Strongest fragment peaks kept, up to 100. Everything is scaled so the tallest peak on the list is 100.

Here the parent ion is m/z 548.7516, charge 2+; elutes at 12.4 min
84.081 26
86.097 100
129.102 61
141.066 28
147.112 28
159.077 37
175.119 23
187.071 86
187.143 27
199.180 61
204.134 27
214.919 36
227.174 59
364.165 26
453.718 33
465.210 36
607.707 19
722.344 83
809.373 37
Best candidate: GETSGSITC(cam)GK (very high)
Mass error: +1.8 ppm
Explained intensity: 66%
Bond coverage: 7 of 10
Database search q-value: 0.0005
From protein: Complement factor H (CFH, P08603)
Position in protein: 486-496
Species: Homo sapiens
Measured neutral mass: 1095.489 Da
Order not fixed by the main ion series: G1-E2, G5-I7
Fragment ions:
84.081 → imm. K-17
86.097 → imm. L/I
129.102 → y1-18
147.112 → y1
159.077 → a2
187.071 → b2
204.134 → y2
364.165 → y3
465.210 → y4
722.344 → y7
809.373 → y8

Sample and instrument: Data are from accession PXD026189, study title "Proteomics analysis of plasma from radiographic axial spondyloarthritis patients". Sample: Homo sapiens. Digest: trypsin. Instrument: Q Exactive HF.